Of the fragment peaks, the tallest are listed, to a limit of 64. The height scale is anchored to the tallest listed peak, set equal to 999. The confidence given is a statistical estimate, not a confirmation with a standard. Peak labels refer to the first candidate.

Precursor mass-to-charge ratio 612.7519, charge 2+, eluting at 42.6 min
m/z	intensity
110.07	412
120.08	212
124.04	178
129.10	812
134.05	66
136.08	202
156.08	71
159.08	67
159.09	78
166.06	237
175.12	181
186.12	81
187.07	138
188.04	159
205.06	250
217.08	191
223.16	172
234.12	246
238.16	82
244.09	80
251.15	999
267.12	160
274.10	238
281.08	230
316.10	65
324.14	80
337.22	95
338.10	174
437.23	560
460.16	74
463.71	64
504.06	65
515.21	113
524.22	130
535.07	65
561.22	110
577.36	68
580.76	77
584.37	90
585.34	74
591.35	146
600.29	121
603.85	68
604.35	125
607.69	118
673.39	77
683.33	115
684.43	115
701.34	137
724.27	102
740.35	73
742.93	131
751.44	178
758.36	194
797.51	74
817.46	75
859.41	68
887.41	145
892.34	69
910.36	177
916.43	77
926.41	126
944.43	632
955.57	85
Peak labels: 134.05 y1 +D, 281.08 y2 +M(+15.99), 338.10 y3 +G, 251.15 b2 +LH, 437.23 b3 +W, 600.29 b4 +Y, 701.34 b5 +T, 758.36 b6 +G, 887.41 b7 +E, 944.43 b8 +G, 217.08 y2-CH4SO, 274.10 y3-CH4SO, 460.16 y5-CH4SO, 561.22 y6-CH4SO, 910.36 y8-CH4SO, 683.33 b5-H2O, 740.35 b6-H2O, 926.41 b8-H2O, 463.71 b8-H2O(2+), 223.16 a2, 859.41 a7, 916.43 a8, 580.76 p-CH4SO(2+), 159.08 int TG, 187.07 int GE, 205.06 int GM(+15.99), 244.09 int GEG, 324.14 int HW, 110.07 immonium H, 136.08 immonium Y, 159.09 immonium W
Potential peptides:
#1 LHWYTGEGM(+15.99)D: 99%
Chemical formula: C54H73N13O18S; Intensity explained: 57%; Residues whose order the peaks leave open: L1-H2

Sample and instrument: Species in the dataset: Escherichia coli and Homo sapiens. Sample details: strain: A549; material: cells. Prep note: protease digestion skipped. Spectra were recorded on Orbitrap Exploris 480 using HCD fragmentation.